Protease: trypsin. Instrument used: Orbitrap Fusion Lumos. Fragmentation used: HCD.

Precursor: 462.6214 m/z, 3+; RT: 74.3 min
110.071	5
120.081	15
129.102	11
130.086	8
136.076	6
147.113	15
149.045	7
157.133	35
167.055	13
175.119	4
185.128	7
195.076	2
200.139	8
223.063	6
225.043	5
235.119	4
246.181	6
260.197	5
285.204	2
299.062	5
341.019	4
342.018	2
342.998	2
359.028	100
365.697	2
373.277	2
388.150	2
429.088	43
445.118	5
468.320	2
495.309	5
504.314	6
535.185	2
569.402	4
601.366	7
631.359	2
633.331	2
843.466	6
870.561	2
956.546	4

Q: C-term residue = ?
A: K, lysine.

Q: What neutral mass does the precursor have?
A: Subtract 1.00728 from the m/z and multiply the result by 3: 1384.842 Da.

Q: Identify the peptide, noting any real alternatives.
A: ALPPHTLSPILVK, 0.99

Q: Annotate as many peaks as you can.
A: immonium H = 110.071, y1-H2O = 129.102, y1-NH3 = 130.086, y1 = 147.113, a2 = 157.133, b2 = 185.128, y2 = 246.181, y5^2 = 285.204, y9-H2O^2 = 495.309, y9^2 = 504.314, y5 = 569.402, y11^2 = 601.366, int. PPHTLS = 633.331, y8 = 870.561

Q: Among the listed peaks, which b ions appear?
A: b2.

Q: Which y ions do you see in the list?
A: y1, y2, y5, y8, y9 and y11.

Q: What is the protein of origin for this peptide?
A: Nucleolar pre-ribosomal-associated protein 1 (Urb1, Q571H0), residues 1029 to 1041.

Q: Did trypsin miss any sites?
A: None were missed.